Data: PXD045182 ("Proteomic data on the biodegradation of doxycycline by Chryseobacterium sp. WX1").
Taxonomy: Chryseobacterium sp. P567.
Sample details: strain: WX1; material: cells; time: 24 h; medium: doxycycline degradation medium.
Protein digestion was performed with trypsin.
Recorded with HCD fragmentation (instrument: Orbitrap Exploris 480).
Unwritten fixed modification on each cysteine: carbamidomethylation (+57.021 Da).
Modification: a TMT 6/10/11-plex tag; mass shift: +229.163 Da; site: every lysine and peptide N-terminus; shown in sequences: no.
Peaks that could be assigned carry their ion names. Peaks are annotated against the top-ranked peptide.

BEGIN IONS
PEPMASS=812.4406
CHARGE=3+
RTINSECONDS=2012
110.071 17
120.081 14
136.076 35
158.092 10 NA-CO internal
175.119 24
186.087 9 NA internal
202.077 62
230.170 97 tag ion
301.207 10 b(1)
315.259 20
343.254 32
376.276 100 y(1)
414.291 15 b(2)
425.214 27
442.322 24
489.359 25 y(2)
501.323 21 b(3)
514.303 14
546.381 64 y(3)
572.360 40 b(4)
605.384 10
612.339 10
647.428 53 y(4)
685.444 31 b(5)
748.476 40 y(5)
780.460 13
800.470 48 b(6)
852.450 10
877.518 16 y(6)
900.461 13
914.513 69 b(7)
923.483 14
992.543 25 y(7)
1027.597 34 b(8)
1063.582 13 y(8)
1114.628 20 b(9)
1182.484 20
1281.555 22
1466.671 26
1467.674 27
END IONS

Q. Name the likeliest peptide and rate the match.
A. AISALDNLSGSNADETTGIK
Confidence: 0.99
Runners-up: none close

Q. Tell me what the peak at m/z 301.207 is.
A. It is b(1) at m/z 301.207: the first residue (A), charge 1+.

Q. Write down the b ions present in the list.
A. b1, b2, b3, b4, b5, b6, b7, b8 and b9.

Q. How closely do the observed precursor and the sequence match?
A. Theoretical m/z = 812.4392, thus error = +1.8 ppm.

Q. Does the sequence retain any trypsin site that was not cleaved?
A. None were missed.